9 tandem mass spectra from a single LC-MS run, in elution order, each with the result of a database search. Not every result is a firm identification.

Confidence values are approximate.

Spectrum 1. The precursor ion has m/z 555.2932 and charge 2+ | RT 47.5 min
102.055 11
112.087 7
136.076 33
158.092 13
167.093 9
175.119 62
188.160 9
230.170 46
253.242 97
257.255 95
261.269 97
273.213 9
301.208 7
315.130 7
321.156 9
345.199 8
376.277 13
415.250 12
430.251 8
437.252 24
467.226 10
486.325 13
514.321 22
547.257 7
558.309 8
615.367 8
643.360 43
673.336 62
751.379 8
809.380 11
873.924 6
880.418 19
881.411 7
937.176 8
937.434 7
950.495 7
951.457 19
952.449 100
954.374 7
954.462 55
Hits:
1. [TMT6plex]-EAQDVYR, probability 60%
Assignments: 102.055 is imm E; 112.087 is imm R-NH3; 136.076 is imm Y; 158.092 is y1-NH3; 175.119 is y1; 230.170 is cleaved tag; 315.130 is internal AQD; 321.156 is y2-NH3; 430.251 is b2; 437.252 is y3; 558.309 is b3; 673.336 is b4; 751.379 is y6

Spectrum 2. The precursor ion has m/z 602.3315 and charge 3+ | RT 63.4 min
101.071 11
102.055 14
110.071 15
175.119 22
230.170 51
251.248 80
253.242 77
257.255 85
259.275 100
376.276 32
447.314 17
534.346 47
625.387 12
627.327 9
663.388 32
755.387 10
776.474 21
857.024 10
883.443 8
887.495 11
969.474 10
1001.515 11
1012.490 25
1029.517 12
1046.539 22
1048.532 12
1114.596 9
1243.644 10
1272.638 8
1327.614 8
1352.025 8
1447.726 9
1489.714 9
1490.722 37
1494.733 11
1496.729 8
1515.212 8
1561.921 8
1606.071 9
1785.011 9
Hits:
1. [TMT6plex]-EREQQELESAK[TMT6plex], probability 95%
Mods: a TMT 6/10/11-plex tag on the N-terminus and a TMT 6/10/11-plex tag on K11 | Calculated monoisotopic mass: 1803.9732 Da
Assignments: 101.071 is imm Q; 102.055 is imm E; 230.170 is cleaved tag; 376.276 is y1; 447.314 is y2; 534.346 is y3; 627.327 is b3-NH3; 663.388 is y4; 755.387 is b4-NH3; 776.474 is y5; 883.443 is b5-NH3; 1012.490 is b6-NH3; 1029.517 is b6

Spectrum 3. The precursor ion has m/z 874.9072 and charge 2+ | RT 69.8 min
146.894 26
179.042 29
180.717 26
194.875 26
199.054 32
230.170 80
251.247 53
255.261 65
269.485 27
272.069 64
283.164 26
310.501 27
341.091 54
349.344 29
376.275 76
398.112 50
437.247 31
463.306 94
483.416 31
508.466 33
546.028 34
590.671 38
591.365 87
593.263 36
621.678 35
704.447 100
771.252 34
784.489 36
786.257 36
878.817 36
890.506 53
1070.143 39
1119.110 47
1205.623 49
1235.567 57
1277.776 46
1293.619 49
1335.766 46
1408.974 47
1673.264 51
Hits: no peptide assigned

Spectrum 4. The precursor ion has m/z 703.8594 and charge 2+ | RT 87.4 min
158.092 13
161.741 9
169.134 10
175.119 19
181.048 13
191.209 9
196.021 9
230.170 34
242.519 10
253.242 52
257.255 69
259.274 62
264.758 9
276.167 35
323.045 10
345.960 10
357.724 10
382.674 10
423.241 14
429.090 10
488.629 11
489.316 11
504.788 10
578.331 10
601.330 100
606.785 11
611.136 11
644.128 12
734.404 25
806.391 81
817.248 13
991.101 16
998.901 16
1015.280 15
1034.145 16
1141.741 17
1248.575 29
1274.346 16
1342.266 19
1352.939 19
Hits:
1. [TMT6plex]-EQGFDPVETR, probability 50%
Assignments: 158.092 is y1-NH3; 175.119 is y1; 230.170 is cleaved tag; 276.167 is y2; 601.330 is y5; 806.391 is b5

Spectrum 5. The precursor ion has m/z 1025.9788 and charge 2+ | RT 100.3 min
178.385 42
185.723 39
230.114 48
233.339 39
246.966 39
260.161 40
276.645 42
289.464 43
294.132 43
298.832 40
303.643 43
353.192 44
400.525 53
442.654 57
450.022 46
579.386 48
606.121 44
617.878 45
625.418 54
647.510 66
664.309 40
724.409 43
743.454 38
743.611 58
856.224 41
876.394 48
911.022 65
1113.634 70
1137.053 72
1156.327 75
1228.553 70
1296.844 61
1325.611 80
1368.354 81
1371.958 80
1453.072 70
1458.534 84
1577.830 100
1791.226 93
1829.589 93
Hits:
1. [Acetyl]-ATQQSPAPPGPTPDEC[Carbamidomethyl]SIR, probability 60%
Assignments: 664.309 is y5; 876.394 is y7; 1228.553 is y11; 1325.611 is y12

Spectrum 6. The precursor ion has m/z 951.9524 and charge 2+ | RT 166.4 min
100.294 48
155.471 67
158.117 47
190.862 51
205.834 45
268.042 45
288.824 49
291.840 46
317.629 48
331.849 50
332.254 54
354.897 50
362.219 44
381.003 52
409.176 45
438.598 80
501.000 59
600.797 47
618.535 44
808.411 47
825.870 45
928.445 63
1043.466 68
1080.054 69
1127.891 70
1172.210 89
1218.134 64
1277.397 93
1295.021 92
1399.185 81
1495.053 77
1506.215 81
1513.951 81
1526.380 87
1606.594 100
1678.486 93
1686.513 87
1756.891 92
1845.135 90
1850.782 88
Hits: no reliable match

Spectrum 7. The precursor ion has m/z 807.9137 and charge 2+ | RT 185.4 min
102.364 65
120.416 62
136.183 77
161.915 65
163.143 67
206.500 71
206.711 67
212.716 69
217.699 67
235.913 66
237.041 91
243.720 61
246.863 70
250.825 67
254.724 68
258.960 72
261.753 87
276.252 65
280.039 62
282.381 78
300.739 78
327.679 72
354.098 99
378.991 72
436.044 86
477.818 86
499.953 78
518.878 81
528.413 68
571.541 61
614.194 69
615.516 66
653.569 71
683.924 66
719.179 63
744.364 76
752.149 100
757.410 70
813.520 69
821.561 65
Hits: no peptide assigned

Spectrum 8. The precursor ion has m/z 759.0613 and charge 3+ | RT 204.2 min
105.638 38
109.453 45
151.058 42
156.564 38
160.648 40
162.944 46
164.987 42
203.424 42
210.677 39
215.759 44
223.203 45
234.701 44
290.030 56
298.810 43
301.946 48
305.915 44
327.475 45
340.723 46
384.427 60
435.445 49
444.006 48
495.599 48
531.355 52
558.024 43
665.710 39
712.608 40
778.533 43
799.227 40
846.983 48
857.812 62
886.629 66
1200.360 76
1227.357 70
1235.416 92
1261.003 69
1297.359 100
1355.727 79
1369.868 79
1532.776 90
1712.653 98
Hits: no reliable match

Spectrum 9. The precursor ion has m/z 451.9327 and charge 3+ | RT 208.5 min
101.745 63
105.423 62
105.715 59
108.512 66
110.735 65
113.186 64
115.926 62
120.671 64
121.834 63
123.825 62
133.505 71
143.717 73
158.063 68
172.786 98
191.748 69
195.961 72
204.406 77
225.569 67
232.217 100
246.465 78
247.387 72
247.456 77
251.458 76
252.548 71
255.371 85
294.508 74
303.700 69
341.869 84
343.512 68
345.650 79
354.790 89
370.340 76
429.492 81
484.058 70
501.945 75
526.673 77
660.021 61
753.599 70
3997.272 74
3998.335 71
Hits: unknown

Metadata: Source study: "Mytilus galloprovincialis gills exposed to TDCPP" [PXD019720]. Taxon: Mytilus galloprovincialis. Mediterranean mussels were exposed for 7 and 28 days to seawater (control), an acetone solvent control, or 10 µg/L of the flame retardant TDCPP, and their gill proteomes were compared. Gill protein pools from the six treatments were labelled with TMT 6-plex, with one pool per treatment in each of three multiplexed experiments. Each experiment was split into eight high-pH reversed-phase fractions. Experimental condition: run type: fraction series; material: gills; mixed conditions: control, solvent control (acetone) and TDCPP 10 µg/L at 7 and 28 days; extract: high pH reversed-phase peptide fraction; fraction: fraction 1. Proteins were subjected to digestion with trypsin. Spectra from LTQ Orbitrap Elite.